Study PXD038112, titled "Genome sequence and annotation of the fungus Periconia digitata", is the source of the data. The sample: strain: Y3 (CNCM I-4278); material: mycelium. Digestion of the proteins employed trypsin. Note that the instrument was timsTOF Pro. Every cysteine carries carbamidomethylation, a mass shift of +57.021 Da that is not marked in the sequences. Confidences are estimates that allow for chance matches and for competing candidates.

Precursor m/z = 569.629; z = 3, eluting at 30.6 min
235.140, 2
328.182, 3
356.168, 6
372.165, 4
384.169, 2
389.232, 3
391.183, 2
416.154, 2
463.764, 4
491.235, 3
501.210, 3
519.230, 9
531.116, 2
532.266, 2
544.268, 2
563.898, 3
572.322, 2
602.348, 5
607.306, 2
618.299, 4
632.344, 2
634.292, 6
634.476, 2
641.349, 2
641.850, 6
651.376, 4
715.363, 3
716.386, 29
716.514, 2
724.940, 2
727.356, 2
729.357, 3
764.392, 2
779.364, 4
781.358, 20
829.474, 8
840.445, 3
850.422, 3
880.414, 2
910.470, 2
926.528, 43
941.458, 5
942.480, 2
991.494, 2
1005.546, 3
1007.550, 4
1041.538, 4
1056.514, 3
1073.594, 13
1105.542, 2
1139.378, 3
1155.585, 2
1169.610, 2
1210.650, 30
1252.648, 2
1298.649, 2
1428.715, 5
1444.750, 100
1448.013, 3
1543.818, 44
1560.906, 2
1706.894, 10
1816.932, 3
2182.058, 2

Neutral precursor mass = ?
The neutral mass is 1705.865 Da, from (m/z − 1.00728) × 3.

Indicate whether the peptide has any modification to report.
No, nothing to report.

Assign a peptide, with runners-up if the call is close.
YVYAHFPINVNIEK (confidence 0.99)

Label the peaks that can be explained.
{"a2+": 235.140, "int. AHF": 356.168, "int. YAH": 372.165, "y3+": 389.232, "b6++": 391.183, "y8++": 463.764, "int. YAHF": 519.230, "b9-H2O++": 544.268, "y5+": 602.348, "y11-H2O++": 632.344, "b5+": 634.292, "y11++": 641.349, "int. PINVNI": 651.376, "y6+": 716.386, "b6+": 781.358, "y7+": 829.474, "y8+": 926.528, "b8+": 991.494, "y9+": 1073.594, "b9+": 1105.542, "y10+": 1210.650, "y12+": 1444.750, "y13+": 1543.818}